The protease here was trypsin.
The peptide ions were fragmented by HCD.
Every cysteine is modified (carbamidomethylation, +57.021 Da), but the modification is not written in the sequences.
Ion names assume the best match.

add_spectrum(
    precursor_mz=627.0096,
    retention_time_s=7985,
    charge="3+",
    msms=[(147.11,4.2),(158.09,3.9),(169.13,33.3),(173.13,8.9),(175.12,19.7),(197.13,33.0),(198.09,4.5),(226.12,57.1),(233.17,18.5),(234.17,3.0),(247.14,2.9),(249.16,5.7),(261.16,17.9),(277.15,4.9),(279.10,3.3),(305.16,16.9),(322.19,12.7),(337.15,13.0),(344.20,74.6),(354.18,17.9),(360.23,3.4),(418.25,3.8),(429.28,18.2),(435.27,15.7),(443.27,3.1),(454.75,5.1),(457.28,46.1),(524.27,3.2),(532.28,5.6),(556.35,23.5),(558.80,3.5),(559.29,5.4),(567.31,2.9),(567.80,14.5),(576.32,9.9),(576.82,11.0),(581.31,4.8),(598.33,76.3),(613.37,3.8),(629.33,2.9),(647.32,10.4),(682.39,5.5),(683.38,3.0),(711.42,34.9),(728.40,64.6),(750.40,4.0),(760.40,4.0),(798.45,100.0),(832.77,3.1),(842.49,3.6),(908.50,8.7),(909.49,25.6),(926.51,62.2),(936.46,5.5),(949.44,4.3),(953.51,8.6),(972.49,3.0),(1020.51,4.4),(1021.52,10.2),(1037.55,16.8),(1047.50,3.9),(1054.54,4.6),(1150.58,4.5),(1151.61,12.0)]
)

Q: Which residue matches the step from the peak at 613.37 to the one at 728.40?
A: With a residue mass of 115.03, aspartate (D) matches the gap of 115.03.

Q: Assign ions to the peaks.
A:
y1-NH3	158.09
a2	169.13
y1	175.12
b2	197.13
internal PQ	226.12
internal FI-CO	233.17
internal VF	247.14
internal IY-CO	249.16
internal FI	261.16
internal IY	277.15
y2-NH3	305.16
y2	322.19
b3	344.20
internal PQQ	354.18
internal VFI	360.23
y3-NH3	418.25
a4	429.28
y3	435.27
y7-H2O²⁺	454.75
b4	457.28
b5	556.35
y9-H2O²⁺	567.31
y9-NH3²⁺	567.80
y9²⁺	576.32
y9²⁺+i	576.82
y4-NH3	581.31
y4	598.33
b6	613.37
y5	711.42
b7	728.40
y6	798.45
y7-H2O	908.50
y7-NH3	909.49
y7	926.51
b9	953.51
y8-NH3	1037.55
b11-H2O	1150.58
y9	1151.61

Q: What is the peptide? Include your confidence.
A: PVFIVGDPQQSIYLFR [99%]